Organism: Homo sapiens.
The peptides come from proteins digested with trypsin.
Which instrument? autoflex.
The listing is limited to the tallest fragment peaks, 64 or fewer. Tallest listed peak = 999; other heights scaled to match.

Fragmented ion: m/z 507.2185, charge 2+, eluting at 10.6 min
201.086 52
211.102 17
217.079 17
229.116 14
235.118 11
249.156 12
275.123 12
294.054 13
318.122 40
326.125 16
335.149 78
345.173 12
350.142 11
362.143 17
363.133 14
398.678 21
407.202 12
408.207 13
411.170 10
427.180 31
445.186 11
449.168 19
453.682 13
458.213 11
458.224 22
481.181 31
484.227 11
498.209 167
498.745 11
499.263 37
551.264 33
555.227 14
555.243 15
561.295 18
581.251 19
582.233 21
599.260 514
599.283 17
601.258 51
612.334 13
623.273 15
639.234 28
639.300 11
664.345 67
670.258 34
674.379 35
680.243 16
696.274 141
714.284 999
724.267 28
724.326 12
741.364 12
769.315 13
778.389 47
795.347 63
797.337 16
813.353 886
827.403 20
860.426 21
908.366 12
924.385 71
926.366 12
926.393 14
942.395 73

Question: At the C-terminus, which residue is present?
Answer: The residue is arginine (R).

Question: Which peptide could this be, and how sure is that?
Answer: AEVDTYC(cam)R, very strong

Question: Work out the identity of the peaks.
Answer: y2 335.149; y3 498.209; y4 599.260; y5 714.284; y6 813.353; y7 942.395; b2 201.086; y2-NH3 318.122; y3-NH3 481.181; y4-H2O 581.251; y4-NH3 582.233; y5-H2O 696.274; y6-H2O 795.347; y7-H2O 924.385; int(DT) 217.079; int(EV) 229.116